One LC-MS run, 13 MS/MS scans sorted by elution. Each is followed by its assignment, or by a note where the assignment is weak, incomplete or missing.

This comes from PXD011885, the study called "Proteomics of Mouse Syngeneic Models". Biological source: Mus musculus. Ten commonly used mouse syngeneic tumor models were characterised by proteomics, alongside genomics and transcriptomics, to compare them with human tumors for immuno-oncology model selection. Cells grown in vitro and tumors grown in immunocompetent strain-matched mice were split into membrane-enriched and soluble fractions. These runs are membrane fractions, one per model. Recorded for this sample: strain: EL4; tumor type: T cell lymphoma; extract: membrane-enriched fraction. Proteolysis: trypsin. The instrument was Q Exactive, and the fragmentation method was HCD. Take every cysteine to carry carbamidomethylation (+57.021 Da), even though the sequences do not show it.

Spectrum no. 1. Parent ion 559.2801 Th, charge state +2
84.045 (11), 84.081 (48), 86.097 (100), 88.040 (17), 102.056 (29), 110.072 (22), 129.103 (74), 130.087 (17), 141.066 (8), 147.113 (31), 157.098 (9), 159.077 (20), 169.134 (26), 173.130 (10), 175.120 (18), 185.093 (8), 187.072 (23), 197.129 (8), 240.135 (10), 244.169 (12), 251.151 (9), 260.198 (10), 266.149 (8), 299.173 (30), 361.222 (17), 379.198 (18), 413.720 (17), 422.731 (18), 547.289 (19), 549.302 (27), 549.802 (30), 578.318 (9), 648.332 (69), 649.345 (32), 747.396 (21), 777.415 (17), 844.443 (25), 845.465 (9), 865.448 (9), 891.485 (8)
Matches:
1) GESPVTADVSR (very strong)
Molecular formula: C45H76N14O19 | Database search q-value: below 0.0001 | From protein: Stromal interaction molecule 2 (Stim2, P83093) | Protein positions: 638-648
Fragment matches:
  84.045 imm E-H2O
  88.040 imm D
  102.056 imm E
  159.077 a2
  175.120 y1
  187.072 b2
  361.222 y3
  413.720 y8-H2O 2+
  422.731 y8 2+
  547.289 y5
  648.332 y6
  747.396 y7
  844.443 y8

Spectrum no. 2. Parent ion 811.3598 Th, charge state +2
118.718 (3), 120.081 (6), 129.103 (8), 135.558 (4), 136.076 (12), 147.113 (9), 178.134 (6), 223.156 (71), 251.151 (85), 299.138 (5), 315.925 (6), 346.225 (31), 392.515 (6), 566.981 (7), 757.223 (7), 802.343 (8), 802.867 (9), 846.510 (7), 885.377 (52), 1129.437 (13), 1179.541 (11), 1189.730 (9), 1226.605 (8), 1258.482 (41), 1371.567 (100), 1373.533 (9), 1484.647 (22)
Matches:
1) HLLEEDGGSYWCR (strong)
Molecular formula: C70H100N20O23S | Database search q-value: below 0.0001 | From protein: Embigin (Emb, P21995) | Protein positions: 229-241
Fragment matches:
  136.076 imm Y
  223.156 a2
  251.151 b2
  346.225 b3-H2O
  802.343 precursor-H2O 2+
  885.377 y7
  1129.437 y9
  1258.482 y10
  1371.567 y11
  1484.647 y12

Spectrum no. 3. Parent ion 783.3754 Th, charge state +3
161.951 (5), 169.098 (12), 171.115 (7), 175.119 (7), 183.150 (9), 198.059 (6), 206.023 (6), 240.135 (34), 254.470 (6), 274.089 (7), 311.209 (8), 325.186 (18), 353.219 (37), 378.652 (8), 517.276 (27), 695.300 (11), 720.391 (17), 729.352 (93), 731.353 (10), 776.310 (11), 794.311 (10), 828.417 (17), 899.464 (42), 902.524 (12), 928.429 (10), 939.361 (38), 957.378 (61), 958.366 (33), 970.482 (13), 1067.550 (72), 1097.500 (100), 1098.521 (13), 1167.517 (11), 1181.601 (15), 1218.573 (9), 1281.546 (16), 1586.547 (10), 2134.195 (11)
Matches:
1) HNYYESYPLNPAAVPDNVER (very strong)
Molecular formula: C105H150N28O34 | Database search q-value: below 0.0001 | From protein: Bifunctional arginine demethylase and lysyl-hydroxylase JMJD6 (Jmjd6, Q9ERI5) | Protein positions: 29-48
Fragment matches:
  169.098 int(PA)
  171.115 int(AV)
  175.119 y1
  240.135 int(PAA)
  325.186 int(PLN)
  517.276 y4
  729.352 y6
  776.310 b6-H2O
  794.311 b6
  828.417 y7
  899.464 y8
  939.361 b7-H2O
  957.378 b7
  970.482 y9
  1067.550 y10
  1097.500 y19-NH3 2+
  1167.517 b9
  1181.601 y11
  1281.546 b10

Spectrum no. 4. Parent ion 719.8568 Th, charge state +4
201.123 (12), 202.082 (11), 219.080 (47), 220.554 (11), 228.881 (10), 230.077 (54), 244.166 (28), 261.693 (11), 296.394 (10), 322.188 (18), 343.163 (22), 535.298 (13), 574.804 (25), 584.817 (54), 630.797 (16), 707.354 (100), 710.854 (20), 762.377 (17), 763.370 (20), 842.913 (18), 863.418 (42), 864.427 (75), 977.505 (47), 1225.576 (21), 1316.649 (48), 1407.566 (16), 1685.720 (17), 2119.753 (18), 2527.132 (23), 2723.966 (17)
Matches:
1) NDIEWGVLHQPSSPPAGSEESTWKPK (weak)
Fragment matches:
  202.082 a2
  230.077 b2
  244.166 y2
  343.163 b3
  707.354 y13 2+
  842.913 y16 2+
  1316.649 y12

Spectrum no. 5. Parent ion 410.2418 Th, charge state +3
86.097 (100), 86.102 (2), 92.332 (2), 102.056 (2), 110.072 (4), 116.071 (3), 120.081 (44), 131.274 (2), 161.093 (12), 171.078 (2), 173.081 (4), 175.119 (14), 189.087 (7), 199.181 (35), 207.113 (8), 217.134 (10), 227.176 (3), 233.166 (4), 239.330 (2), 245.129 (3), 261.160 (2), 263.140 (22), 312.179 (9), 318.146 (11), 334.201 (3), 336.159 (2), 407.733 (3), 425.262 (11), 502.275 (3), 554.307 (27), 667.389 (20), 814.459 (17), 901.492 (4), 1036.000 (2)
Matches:
1) LITSFLELHR (very strong)
Molecular formula: C57H93N15O15 | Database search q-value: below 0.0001 | From protein: Cytochrome b-245 chaperone 1 (Cybc1, Q3TYS2) | Protein positions: 156-165
Fragment matches:
  86.097 imm L/I
  102.056 imm E
  110.072 imm H
  120.081 imm F
  161.093 int(TS-CO)
  171.078 int(TS-H2O)
  175.119 y1
  189.087 int(TS)
  199.181 a2
  227.176 b2
  233.166 int(FL-CO)
  261.160 int(FL)
  312.179 y2
  334.201 y5 2+
  407.733 y6 2+
  425.262 y3
  554.307 y4
  667.389 y5
  814.459 y6
  901.492 y7

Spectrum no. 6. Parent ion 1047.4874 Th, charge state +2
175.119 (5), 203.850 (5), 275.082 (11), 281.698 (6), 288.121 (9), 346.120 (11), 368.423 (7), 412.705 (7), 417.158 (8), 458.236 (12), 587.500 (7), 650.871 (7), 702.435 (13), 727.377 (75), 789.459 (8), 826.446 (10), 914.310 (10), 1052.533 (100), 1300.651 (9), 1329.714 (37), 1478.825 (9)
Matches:
1) TEGLDYDTFPEVPATPGER (strong)
Molecular formula: C92H136N22O34 | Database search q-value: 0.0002 | From protein: Solute carrier family 2, facilitated glucose transporter member 6 (Slc2a6, Q3UDF0) | Protein positions: 8-26
Fragment matches:
  175.119 y1
  288.121 b3
  458.236 y4
  727.377 y7
  826.446 y8
  1052.533 y10
  1300.651 y12

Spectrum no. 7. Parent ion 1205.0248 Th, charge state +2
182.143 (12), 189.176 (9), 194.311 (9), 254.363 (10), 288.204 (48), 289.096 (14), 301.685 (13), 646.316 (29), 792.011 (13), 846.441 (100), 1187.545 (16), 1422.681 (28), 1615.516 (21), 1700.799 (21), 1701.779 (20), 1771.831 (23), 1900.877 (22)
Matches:
1) GYCQEAYDGQDYISLNEDLR (strong)
Molecular formula: C102H149N27O39S | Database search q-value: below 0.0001
Fragment matches:
  288.204 y2
  646.316 y5
  846.441 y7
  1422.681 y12
  1700.799 y14
  1771.831 y15
  1900.877 y16

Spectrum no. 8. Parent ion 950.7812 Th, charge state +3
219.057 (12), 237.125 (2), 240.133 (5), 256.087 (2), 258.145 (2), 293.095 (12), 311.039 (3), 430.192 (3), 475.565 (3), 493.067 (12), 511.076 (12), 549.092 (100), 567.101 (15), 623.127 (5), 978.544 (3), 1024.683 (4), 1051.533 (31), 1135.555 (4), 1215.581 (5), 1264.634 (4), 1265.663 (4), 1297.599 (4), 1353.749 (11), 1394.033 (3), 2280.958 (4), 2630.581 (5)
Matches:
1) GVTYCGESAASSLTMANVPWHEEVVR (weak)
Fragment matches:
  240.133 b3-H2O
  258.145 b3
  1051.533 y8
  1135.555 y21 2+
  1215.581 y22 2+
  1264.634 y10

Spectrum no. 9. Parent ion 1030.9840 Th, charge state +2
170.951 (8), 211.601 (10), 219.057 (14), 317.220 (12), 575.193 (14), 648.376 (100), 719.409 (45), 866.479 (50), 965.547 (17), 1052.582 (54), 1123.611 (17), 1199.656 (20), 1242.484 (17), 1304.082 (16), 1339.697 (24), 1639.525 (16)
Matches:
1) FDSNEEDTASVFAPSFGLK (strong)
Molecular formula: C92H133N21O33 | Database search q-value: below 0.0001 | From protein: DNA topoisomerase 2-beta (Top2b, Q64511) | Protein positions: 1451-1469
Fragment matches:
  317.220 y3
  648.376 y6
  719.409 y7
  866.479 y8
  965.547 y9
  1052.582 y10
  1123.611 y11
  1339.697 y13

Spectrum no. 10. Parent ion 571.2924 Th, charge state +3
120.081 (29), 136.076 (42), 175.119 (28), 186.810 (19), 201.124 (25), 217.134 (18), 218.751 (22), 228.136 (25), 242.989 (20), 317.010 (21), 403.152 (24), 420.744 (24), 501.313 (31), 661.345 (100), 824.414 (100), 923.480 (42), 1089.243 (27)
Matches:
1) GGIMSLTEVYCLVNR (strong)
Molecular formula: C73H122N20O23S2 | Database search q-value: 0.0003 | From protein: Vacuolar protein-sorting-associated protein 36 (Vps36, Q91XD6) | Protein positions: 261-275
Fragment matches:
  136.076 imm Y
  175.119 y1
  201.124 int(SL)
  228.136 b3
  501.313 y4
  661.345 y5
  824.414 y6
  923.480 y7

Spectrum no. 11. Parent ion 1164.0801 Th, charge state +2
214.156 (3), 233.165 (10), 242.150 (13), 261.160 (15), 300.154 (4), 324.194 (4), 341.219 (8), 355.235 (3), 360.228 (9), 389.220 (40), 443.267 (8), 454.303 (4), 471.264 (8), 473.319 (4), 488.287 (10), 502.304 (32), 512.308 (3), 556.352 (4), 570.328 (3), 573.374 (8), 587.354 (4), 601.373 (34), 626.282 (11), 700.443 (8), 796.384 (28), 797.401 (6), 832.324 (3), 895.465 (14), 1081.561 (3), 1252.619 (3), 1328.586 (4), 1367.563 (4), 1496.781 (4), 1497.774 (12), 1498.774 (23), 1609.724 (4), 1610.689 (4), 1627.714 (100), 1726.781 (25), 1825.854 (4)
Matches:
1) FLQLVVPSDSCWVGLSYDNK (strong)
Molecular formula: C106H159N25O32S | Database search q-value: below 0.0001 | From protein: T-cell surface glycoprotein YE1/48 (Klra1, P20937) | Protein positions: 185-204
Fragment matches:
  214.156 int(LQ-CO)
  233.165 a2
  242.150 int(LQ)
  261.160 b2
  341.219 int(QLV)
  355.235 int(LQL)
  389.220 b3
  454.303 int(LQLV)
  502.304 b4
  573.374 a5
  601.373 b5
  626.282 y5
  700.443 b6
  796.384 y7
  895.465 y8
  1328.586 y11
  1610.689 y14-NH3
  1627.714 y14
  1726.781 y15
  1825.854 y16

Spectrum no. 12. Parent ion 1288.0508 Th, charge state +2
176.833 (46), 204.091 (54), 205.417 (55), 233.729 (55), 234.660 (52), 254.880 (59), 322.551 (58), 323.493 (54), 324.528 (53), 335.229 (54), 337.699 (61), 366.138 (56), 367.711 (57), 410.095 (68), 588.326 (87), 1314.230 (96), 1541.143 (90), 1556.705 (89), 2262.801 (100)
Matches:
1) DDTYFVYDEYEDGDLSSWISR (weak)
Fragment matches:
  1556.705 y13

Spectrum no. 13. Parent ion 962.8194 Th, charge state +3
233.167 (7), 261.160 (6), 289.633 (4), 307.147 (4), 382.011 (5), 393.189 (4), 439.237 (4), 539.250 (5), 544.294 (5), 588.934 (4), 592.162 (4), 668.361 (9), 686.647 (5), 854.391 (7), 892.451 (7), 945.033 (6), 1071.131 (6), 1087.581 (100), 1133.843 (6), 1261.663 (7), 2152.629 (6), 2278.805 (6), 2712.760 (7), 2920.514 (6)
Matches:
1) FLDYLSDLCVSNSTAIPVTQELICK (weak)
Fragment matches:
  233.167 a2
  261.160 b2
  539.250 b4
  544.294 y9 2+
  668.361 int(PVTQEL)
  854.391 b7
  1087.581 y9